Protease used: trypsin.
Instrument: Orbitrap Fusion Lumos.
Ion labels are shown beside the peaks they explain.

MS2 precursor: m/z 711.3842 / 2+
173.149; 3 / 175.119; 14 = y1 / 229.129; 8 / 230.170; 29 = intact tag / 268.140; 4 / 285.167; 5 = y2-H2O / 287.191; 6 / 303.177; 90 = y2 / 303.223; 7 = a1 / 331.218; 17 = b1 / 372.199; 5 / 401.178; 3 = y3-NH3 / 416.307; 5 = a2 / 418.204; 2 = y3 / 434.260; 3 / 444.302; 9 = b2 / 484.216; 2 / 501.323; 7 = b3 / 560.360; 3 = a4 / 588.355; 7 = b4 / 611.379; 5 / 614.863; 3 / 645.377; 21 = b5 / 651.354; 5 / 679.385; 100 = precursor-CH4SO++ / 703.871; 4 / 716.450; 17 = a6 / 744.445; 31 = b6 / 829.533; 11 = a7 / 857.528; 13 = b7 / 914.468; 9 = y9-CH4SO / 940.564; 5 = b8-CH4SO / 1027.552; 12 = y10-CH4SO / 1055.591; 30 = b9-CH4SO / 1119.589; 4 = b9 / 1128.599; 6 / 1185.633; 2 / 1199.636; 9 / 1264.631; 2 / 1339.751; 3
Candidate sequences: {"[TMT6plex]-TLGSGVIM[Oxidation]DQR": "99%"}
Chemical formula: C56[13C]4H105N16[15N]O20S; Calculated mass: 1420.7547 Da; Intensity explained: 87%; Observed mass: 1420.754 Da